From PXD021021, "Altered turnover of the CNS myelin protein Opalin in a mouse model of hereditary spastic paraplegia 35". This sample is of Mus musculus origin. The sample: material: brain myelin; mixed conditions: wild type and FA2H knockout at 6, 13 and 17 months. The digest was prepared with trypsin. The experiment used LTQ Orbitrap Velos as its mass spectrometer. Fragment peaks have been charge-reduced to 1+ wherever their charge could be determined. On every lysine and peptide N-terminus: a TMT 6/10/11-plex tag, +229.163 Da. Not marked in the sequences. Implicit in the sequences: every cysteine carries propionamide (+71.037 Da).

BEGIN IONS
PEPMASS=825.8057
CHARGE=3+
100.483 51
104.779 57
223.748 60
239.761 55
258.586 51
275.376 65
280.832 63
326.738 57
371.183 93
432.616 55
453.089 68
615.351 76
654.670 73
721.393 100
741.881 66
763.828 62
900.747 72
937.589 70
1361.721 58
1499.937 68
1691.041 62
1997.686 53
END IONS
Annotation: 721.39 -> y4 | 937.59 -> b7 | 615.35 -> y9-NH3++
Proposed peptides:
  VGPLLVEYEVLEALTDEK [weak]
Neutral mass: 2474.395 Da